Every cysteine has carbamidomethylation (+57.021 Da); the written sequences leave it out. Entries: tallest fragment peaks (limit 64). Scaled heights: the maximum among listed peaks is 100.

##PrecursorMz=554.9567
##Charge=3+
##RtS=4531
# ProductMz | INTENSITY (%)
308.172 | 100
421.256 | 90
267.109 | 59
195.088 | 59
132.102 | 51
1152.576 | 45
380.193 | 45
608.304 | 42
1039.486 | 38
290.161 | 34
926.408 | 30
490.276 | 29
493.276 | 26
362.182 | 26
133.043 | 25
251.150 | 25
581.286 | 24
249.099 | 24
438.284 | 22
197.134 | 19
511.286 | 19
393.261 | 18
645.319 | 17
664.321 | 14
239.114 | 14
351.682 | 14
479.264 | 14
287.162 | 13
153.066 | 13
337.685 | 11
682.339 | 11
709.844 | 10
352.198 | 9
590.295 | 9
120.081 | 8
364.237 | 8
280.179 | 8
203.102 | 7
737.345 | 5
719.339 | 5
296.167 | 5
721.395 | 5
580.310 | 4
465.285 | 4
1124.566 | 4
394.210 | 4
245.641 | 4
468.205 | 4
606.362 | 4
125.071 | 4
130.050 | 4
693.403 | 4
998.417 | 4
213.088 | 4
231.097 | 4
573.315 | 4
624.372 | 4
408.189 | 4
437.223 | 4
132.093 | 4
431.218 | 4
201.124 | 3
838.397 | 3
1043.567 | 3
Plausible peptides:
1. HGIICTEDLIHEIL, 99%
Mods: only the fixed ones
Molecular formula: C73H119N19O23S
Calculated monoisotopic mass: 1661.8447 Da
Precursor error: +2.1 ppm
Matched intensity: 76%
Backbone bonds with an ion: 11 of 13
From protein: Large ribosomal subunit protein uL30y (RPL7B, P60040)
Position in protein: 176-189
Organism: Arabidopsis thaliana
Neutral mass: 1661.848 Da
Specificity: one end was not made by the enzyme
Peak annotations: y1 at 132.10, Imm-C(cam) at 133.04, b2 at 195.09, internal TE-28 at 203.10, internal TE-18 at 213.09, internal TE at 231.10, internal HE-28 at 239.11, internal HE-18 at 249.10, internal IH at 251.15, internal HE at 267.11, a3 at 280.18, b3-18 at 290.16, b3 at 308.17, internal IHE-18 at 362.18, internal LIH at 364.24, internal IHE at 380.19, a4 at 393.26, b4 at 421.26, internal DLIH at 479.26, y4-18 at 493.28, y4 at 511.29, b5 at 581.29, y5-18 at 606.36, y5 at 624.37, b11(2+) at 645.32, b6-18 at 664.32, b6 at 682.34, b12(2+) at 709.84, b8 at 926.41, b9 at 1039.49, b10 at 1152.58

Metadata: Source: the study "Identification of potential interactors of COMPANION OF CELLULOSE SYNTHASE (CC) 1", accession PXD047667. Species sampled: Arabidopsis thaliana. Experimental condition: material: seedlings; time: 10 days growth; medium: liquid half-strength Murashige and Skoog with 1% sucrose; extract: microsomal fraction, anti-GFP immunoprecipitation. Proteolysis: trypsin. Spectra from Q Exactive HF, fragmentation method HCD.